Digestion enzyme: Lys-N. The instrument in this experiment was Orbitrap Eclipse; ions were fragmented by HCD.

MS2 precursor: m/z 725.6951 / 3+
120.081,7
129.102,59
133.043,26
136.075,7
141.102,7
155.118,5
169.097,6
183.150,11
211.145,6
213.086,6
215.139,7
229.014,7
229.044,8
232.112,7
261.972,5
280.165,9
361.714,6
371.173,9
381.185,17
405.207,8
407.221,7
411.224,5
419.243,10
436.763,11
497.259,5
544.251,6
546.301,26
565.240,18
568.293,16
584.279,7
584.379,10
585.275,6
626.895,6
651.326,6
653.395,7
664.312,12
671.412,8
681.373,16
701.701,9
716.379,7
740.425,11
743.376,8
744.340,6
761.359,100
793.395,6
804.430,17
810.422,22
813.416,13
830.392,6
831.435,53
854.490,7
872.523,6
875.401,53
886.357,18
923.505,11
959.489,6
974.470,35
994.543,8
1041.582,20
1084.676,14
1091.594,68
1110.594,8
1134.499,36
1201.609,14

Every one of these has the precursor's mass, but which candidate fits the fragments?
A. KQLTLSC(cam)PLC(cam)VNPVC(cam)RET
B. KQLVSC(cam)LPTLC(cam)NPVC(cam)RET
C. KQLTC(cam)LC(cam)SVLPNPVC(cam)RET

Choose A, KQLTLSC(cam)PLC(cam)VNPVC(cam)RET. The number of matched b and y ions is 13 for A, 7 for B and 6 for C.

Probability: 0.99
Annotation: 761.36 -> y6 | 875.40 -> y7 | 831.44 -> b7 | 1134.50 -> y9 | 974.47 -> y8 | 133.04 -> C(cam) immonium | 1041.58 -> b9 | 565.24 -> y4 | 381.19 -> y6++ | 1201.61 -> b10 | 813.42 -> b7-H2O | 664.31 -> y5 | 183.15 -> internal-PL-CO | 584.38 -> b5 | 371.17 -> internal-C(cam)PL | 671.41 -> b6 | 405.21 -> y3 | 653.40 -> b6-H2O | 215.14 -> internal-LT | 407.22 -> b7-H2O++ | 120.08 -> b2-H2O++ | 211.15 -> internal-PL | 744.34 -> y6-NH3
Probable second peptide in the scan: KKISSIQSIVPALEIANAHR (3+), giving 497.26 -> y4 | 568.29 -> y5 | 810.42 -> y7 | 872.52 -> b8 | 923.51 -> y8 | 994.54 -> y9 | 1084.68 -> b10 | 1091.59 -> y10